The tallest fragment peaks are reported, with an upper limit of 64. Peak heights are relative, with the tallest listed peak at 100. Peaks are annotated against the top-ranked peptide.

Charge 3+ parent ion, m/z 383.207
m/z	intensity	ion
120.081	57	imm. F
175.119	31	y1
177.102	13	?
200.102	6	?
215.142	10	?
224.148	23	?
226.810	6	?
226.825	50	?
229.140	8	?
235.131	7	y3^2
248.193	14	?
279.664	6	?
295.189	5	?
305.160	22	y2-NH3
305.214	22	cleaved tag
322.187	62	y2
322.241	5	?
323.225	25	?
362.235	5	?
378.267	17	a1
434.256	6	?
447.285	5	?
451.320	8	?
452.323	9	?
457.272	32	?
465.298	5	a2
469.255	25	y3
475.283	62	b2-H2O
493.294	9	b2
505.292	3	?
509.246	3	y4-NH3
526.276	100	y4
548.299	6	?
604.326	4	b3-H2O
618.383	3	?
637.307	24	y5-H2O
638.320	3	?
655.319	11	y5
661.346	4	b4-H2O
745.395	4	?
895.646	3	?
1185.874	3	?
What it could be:
1. [+304.2071]-TSEGFFR (0.98)
Molecular formula: C46[13C]7H79N11[15N]2O15 | Bonds covered: 5 of 6 | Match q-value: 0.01 | Neutral mass: 1146.599 Da | Order not shown by the fragments: T1-S2

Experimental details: Enzyme: trypsin. What were the spectra measured on? Orbitrap Fusion Lumos.